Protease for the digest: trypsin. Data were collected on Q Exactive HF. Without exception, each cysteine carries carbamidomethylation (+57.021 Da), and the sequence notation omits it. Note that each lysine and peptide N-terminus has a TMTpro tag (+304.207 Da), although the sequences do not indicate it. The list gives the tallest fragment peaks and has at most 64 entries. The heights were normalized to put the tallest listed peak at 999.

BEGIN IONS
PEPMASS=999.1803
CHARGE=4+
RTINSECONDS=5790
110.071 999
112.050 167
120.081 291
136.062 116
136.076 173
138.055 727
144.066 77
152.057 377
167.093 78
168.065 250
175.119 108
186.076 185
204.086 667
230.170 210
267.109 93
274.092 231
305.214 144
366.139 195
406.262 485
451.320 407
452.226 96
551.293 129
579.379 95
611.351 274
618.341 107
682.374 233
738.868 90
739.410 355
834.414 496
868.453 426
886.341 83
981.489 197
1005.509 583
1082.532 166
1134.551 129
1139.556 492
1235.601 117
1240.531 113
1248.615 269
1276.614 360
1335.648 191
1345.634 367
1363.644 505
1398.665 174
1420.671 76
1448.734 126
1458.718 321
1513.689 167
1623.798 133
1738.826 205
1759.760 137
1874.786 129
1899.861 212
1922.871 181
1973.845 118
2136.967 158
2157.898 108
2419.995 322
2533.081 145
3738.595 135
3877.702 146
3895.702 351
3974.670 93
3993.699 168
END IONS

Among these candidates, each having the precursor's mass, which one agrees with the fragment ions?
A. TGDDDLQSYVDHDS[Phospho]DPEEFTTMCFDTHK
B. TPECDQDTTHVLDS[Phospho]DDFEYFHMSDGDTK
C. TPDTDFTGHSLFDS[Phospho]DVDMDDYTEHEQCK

C, that is, TPDTDFTGHSLFDS[Phospho]DVDMDDYTEHEQCK.

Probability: 99%
Fragment matches: 451.32 (y1), 611.35 (y2), 739.41 (y3), 868.45 (y4), 1005.51 (y5), 1134.55 (y6), 1235.60 (y7), 1398.67 (y8), 1513.69 (y9), 1759.76 (y11), 1874.79 (y12), 1973.85 (y13), 406.26 (b1), 618.34 (b3), 834.41 (b5), 981.49 (b6), 1082.53 (b7), 1139.56 (b8), 1276.61 (b9), 1363.64 (b10), 738.87 (b11 2+), 1623.80 (b12), 1738.83 (b13), 2157.90 (y15-H3PO4), 2420.00 (y17-H3PO4), 2533.08 (y18-H3PO4), 1345.63 (b10-H2O), 1458.72 (b11-H2O), 1922.87 (b15-H3PO4), 2136.97 (b17-H3PO4), 1248.62 (a9), 1335.65 (a10), 3993.70 (p), 267.11 (internal EH), 110.07 (H immonium), 120.08 (F immonium), 136.08 (Y immonium), 305.21 (intact tag)